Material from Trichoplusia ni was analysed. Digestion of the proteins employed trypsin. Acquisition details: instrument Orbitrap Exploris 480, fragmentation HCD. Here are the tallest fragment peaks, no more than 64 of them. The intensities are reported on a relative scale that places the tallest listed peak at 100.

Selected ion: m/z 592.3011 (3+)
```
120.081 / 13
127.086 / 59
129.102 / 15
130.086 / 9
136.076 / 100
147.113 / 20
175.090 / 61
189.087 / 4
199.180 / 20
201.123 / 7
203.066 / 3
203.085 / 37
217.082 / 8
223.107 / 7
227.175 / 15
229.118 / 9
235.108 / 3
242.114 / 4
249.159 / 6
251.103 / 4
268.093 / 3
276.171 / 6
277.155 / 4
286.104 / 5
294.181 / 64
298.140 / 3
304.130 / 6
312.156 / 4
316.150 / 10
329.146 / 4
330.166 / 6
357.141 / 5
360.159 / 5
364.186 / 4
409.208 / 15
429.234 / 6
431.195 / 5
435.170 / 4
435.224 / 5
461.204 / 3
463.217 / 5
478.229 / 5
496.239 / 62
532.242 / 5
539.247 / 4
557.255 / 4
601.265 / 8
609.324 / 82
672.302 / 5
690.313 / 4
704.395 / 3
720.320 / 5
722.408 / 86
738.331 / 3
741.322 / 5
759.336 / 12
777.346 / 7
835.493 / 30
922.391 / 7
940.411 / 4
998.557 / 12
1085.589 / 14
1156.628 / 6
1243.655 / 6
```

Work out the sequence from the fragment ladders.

A neutral mass of 1773.881 Da follows from the precursor at m/z 592.3011 with charge 3+.

y ladder, starting at 19.018 for water plus a proton, read from the C-terminus:
y1 147.113: +128.095 = K
y2 294.181: +147.068 = F
y3 409.208: +115.027 = D
y4 496.239: +87.031 = S
y5 609.324: +113.085 = L/I
y6 722.408: +113.084 = L/I
y7 835.493: +113.085 = L/I
y8 998.557: +163.064 = Y
y9 1085.589: +87.032 = S
y10 1156.628: +71.039 = A
y11 1243.655: +87.027 = S
From the last y ion up to MH+: 531.23 = an unassigned stretch

Reading from the N-terminal end, the b series starts at a proton (1.007):
b2 203.085: +202.078 = possibly A + M, or D + S, or T + T
b4 431.195: +228.110 = possibly D + L/I, or E + V, or M + P
b5 532.242: +101.047 = T
b7 690.313: +158.071 = possibly A + S, or G + T
b8 777.346: +87.033 = S
b9 940.411: +163.065 = Y

Putting the steps together: <gap 202.078><gap 228.110>TSASYLLLSDFK. This is not a full sequence. Any L could be I.

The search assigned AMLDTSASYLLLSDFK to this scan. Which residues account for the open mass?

AM accounts for the 202.078 gap (calc. 202.078).
LD accounts for the 228.110 gap (calc. 228.111).
Peptide mass: 1773.886 Da (calculated).

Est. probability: 0.99
Fragment annotation: F immonium at 120.081 | y1-H2O at 129.102 | y1-NH3 at 130.086 | Y immonium at 136.076 | y1 at 147.113 | a2 at 175.090 | TS internal at 189.087 | LL-CO internal at 199.180 | LS internal at 201.123 | SD internal at 203.066 | b2 at 203.085 | DT internal at 217.082 | SY-CO internal at 223.107 | LL internal at 227.175 | LD internal at 229.118 | SY internal at 251.103 | y2-H2O at 276.171 | y2-NH3 at 277.155 | y2 at 294.181 | LSD-H2O internal at 298.140 | LDT-H2O internal at 312.156 | LSD internal at 316.150 | LDT internal at 330.166 | MLD internal at 360.159 | SYL internal at 364.186 | y3 at 409.208 | LLSD internal at 429.234 | b4 at 431.195 | ASYL internal at 435.224 | MLDT internal at 461.204 | LSDF internal at 463.217 | y4-H2O at 478.229 | y4 at 496.239 | b5 at 532.242 | b6-H2O at 601.265 | y5 at 609.324 | b7-H2O at 672.302 | b7 at 690.313 | y6-H2O at 704.395 | y6 at 722.408 | b8-H2O at 759.336 | b8 at 777.346 | y7 at 835.493 | b9-H2O at 922.391 | b9 at 940.411 | y8 at 998.557 | y9 at 1085.589 | y10 at 1156.628 | y11 at 1243.655